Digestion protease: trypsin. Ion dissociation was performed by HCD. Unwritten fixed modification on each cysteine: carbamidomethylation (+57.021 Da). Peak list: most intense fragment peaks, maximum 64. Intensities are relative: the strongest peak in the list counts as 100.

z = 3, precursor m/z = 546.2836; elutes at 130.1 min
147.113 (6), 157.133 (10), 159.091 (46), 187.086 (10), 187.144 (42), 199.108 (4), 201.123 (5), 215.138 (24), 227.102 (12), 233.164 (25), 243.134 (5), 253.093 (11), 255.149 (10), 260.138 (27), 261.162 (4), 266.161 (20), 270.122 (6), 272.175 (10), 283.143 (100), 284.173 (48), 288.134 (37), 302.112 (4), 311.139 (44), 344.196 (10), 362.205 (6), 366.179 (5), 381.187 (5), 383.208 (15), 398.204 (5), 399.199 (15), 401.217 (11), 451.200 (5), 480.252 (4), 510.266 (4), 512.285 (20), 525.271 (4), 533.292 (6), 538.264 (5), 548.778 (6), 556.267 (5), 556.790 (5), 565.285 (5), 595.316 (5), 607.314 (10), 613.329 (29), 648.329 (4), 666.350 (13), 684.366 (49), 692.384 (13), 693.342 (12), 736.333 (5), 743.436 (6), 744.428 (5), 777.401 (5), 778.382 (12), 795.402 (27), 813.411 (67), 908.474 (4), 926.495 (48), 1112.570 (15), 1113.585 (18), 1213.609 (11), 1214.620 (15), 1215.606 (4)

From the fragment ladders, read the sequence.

Precursor record: m/z 546.2836 | charge 3+ | neutral mass 1635.829 Da.

y series | from C-terminus | start H2O + H+ (19.018):
y1 147.113: +128.095 = K
y2 284.173: +137.060 = H
y3 399.199: +115.026 = D
y4 512.285: +113.086 = L/I
y5 613.329: +101.044 = T
y6 684.366: +71.037 = A
y7 813.411: +129.045 = E
y8 926.495: +113.084 = L/I
y9 1112.570: +186.075 = W
y10 1213.609: +101.039 = T
From the end of the y ladder to the whole peptide (MH+): 423.23 = residues left unassigned

Reading from the N-terminal end, the b series starts at a proton (1.007):
b2 311.139: +310.132 = a gap that fits F + Y (order open)
b4 525.271: +214.132 = a gap that fits L/I + T (order open)

The complement of y 1213.609 lies 113.10 from b 311.139: L/I

These steps get as far as {310.132}LTWLEATLDHK, leaving the gaps open. Leu and Ile weigh the same, so both are written L.

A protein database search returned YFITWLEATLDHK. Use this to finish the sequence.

YF weighs 310.132, for the gap of 310.132.
Calculated mass 1635.830 Da; observed 1635.829 Da.

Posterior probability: 99%
Explained peaks: {"a2+": 283.14, "y7+": 813.41, "y6+": 684.37, "y2+": 284.17, "y8+": 926.50, "immonium W": 159.09, "b2+": 311.14, "int IT-CO": 187.14, "int TW": 288.13, "y5+": 613.33, "int TW-CO": 260.14, "y7-H2O+": 795.40, "int FI-CO": 233.16, "int IT": 215.14, "y4+": 512.29, "y2-H2O+": 266.16, "y9+": 1112.57, "y3+": 399.20, "int ITW-H2O": 383.21, "y10+ M+1": 1214.62, "y6-H2O+": 666.35, "b5-H2O+": 693.34, "int ITW": 401.22, "int DH": 253.09, "y10+": 1213.61, "y10++": 607.31, "int FIT-H2O": 344.20, "int TW-H2O": 270.12, "y1+": 147.11, "int FIT": 362.21, "y3-H2O+": 381.19, "y9++": 556.79, "y5-H2O+": 595.32, "y7-H2O++": 398.20, "int LE": 243.13, "int LDH": 366.18, "int FI": 261.16, "b4+": 525.27, "y8-H2O+": 908.47}